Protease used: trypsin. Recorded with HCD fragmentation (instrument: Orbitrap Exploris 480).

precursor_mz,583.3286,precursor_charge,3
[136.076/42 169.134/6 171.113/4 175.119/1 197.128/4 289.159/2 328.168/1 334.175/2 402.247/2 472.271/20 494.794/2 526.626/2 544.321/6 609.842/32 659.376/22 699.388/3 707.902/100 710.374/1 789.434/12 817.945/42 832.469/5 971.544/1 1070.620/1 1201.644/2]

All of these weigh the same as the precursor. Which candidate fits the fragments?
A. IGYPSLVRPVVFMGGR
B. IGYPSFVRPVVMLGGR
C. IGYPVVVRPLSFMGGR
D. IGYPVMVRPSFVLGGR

IGYPVMVRPSFVLGGR, listed as D. Matched b and y fragment ions: 8 for A, 9 for B, 9 for C and 12 for D.

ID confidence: very high
Fragment annotation: {"707.902": "y13²⁺", "136.076": "imm Y", "817.945": "y15²⁺", "609.842": "y11²⁺", "659.376": "y12²⁺", "472.271": "y13³⁺", "789.434": "y14²⁺", "169.134": "internal PV-CO", "544.321": "y10²⁺", "832.469": "y8", "197.128": "internal PV", "171.113": "b2", "699.388": "y13-NH3²⁺", "334.175": "b3", "526.626": "y14³⁺", "402.247": "y4", "289.159": "y3", "1201.644": "y11-NH3", "971.544": "y9-NH3", "175.119": "y1", "1070.620": "y10-NH3", "328.168": "internal PVM"}